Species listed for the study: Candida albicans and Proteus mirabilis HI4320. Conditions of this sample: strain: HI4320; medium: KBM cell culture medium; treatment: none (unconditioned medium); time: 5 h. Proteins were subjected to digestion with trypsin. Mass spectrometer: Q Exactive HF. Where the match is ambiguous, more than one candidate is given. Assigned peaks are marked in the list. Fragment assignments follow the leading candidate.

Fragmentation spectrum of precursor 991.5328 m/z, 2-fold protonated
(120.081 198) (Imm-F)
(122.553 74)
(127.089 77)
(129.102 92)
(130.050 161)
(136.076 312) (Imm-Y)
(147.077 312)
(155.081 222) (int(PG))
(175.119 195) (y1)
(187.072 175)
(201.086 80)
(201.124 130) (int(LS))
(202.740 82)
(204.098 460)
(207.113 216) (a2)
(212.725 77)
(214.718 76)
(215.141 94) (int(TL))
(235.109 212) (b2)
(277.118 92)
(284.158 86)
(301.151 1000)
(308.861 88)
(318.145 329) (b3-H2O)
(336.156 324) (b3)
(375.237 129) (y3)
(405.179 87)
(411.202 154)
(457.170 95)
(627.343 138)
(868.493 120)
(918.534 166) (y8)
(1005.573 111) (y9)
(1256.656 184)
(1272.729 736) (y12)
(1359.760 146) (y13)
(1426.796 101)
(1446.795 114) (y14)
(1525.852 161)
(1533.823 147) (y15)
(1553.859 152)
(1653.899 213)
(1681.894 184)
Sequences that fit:
- AYTLSSSPGLSPFVSLTVR	0.99
Mods: none | Theoretical neutral mass: 1981.0520 Da | Mass error: -0.5 ppm | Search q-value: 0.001 | Protein's organism: Proteus mirabilis